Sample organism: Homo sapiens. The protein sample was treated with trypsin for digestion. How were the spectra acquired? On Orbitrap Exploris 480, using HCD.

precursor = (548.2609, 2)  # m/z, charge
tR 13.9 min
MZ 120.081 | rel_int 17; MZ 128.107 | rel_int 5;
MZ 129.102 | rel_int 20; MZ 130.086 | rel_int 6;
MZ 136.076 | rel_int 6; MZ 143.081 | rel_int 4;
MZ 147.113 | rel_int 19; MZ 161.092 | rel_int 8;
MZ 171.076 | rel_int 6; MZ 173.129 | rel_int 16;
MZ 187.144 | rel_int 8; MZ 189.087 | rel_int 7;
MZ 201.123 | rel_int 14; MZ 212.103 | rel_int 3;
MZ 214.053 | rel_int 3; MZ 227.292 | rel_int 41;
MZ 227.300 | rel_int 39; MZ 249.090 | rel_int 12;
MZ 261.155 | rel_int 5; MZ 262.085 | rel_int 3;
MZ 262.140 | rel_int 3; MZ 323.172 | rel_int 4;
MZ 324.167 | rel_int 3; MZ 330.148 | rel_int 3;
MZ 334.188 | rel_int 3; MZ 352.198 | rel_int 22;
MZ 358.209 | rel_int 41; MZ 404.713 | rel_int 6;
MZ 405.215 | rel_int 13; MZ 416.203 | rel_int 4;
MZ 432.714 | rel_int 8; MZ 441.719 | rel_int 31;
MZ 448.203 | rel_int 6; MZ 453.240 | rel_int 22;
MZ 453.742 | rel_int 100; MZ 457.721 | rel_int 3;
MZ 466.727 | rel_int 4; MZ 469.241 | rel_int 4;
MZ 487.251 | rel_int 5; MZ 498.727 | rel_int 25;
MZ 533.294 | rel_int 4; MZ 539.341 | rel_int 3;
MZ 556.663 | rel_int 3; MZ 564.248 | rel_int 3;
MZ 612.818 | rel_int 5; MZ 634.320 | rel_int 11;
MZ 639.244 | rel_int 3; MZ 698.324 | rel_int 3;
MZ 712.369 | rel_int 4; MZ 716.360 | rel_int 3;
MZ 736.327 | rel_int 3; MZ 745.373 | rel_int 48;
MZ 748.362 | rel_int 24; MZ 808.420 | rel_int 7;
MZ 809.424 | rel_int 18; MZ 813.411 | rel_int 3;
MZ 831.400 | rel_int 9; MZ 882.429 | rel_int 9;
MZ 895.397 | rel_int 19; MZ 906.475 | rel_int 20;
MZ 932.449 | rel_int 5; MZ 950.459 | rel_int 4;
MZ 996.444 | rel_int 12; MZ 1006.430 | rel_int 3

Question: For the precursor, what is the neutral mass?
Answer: Computed: 1094.507 Da. Method: (m/z − 1.00728) × 2.

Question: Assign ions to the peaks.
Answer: 147.113 y1+ +K, 261.155 y2+ +N, 358.209 y3+ +P, 487.251 y4+ +E, 634.320 y5+ +F, 748.362 y6+ +N, 895.397 y7+ +M[Oxidation], 448.203 y7++, 996.444 y8+ +T, 498.727 y8++, 201.123 b2+ +VT, 129.102 y1-H2O+, 130.086 y1-NH3+, 469.241 y4-H2O+, 831.400 y7-CH4SO+, 416.203 y7-CH4SO++, 932.449 y8-CH4SO+, 466.727 y8-CH4SO++, 330.148 b3-H2O+, 173.129 a2+, 120.081 immonium F

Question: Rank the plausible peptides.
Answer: VTM[Oxidation]NFEPNK
P(correct): 0.99
Probable second peptide in the scan: TLHPDLGTDK, charge 2, m/z 548.78; its peaks: 262.140 y2+, 352.198 b3+, 533.294 y5+, 745.373 y7+, 882.429 y8+, 950.459 b9+